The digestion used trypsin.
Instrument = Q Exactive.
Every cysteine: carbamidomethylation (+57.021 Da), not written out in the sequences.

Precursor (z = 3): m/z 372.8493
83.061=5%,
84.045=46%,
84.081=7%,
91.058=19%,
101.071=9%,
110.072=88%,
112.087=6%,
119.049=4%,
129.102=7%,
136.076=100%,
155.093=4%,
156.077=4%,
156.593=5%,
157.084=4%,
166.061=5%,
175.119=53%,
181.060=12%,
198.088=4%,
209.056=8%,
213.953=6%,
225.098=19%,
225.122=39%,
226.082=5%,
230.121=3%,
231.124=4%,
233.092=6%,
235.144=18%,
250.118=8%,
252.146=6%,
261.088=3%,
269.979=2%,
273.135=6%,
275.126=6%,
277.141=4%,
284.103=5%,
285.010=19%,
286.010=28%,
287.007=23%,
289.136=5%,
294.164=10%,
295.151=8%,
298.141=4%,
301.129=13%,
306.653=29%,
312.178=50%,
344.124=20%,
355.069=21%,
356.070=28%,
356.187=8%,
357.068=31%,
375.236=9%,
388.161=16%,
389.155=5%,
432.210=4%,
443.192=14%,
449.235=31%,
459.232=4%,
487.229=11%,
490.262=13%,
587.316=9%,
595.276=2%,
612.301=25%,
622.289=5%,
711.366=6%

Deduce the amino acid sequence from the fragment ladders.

Precursor neutral mass is 1115.526 Da (m/z 372.8493, charge state 3+).

We read the y series from the C-terminus, starting from water plus a proton (19.018):
y1 175.119: +156.101 = R
y2 312.178: +137.059 = H
y3 449.235: +137.057 = H
y4 612.301: +163.066 = Y
y5 711.366: +99.065 = V
From the final y ion to the whole peptide (MH+): 405.17 = a gap, not read here

Partial sequence: [405.17 Da]VYHHR.

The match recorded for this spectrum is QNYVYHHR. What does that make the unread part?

405.17 Da is QNY, whose residues add up to 405.165.
Whole peptide: calculated 1115.526 Da, measured 1115.526.

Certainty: 99%
What each peak is: 175.119 is y1; 312.178 is y2; 156.593 is y2++; 449.235 is y3; 225.122 is y3++; 612.301 is y4; 306.653 is y4++; 711.366 is y5; 356.187 is y5++; 295.151 is y2-NH3; 432.210 is y3-NH3; 595.276 is y4-NH3; 298.141 is y4-NH3++; 225.098 is b2-H2O; 226.082 is b2-NH3; 388.161 is b3-H2O; 487.229 is b4-H2O; 101.071 is a1; 273.135 is internal YH-CO; 275.126 is internal HH; 301.129 is internal YH; 84.045 is imm. Q-NH3; 110.072 is imm. H; 112.087 is imm. R-NH3; 136.076 is imm. Y